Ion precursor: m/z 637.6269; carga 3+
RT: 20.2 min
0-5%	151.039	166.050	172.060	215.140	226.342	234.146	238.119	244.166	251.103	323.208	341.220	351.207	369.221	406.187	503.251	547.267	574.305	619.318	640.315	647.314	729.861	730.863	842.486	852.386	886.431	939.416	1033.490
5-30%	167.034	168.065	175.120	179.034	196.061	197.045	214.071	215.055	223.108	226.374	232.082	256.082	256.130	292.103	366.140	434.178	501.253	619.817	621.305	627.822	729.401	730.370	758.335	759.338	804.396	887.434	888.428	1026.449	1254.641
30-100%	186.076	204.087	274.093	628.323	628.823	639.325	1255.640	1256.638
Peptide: GPT(+656.23)IKPC(+57.02)PPC(+57.02)K (very likely)
Modifications: O-linked sugar of composition HexNAc1Hex1NeuAc1 on T3, carbamidomethylation on C7 and carbamidomethylation on C10
Molecular formula: C79H131N17O33S2
Mass error: +2.7 ppm
Bonds covered: 4 of 10
Stretches of unproven order: G1-T3, P6-C7, P8-K11
Peak annotations: 168.065 HexNAc-2H2O oxonium, 186.076 HexNAc-H2O oxonium, 204.087 HexNAc oxonium, 238.119 b3-H2O, 256.130 b3, 274.093 NeuAc-H2O oxonium, 292.103 NeuAc oxonium, 351.207 b4-H2O, 366.140 HexHexNAc oxonium, 501.253 y4, 627.822 Y0++, 758.335 y6, 886.431 y7, 1254.641 Y0

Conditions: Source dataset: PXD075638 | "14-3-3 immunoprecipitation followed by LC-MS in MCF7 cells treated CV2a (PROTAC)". Sample species: Homo sapiens. The sample: strain: MCF7; material: cells; extract: pan-14-3-3 immunoprecipitation. Enzymatic digestion was performed using trypsin. Spectra from Orbitrap Exploris 480, fragmentation method HCD.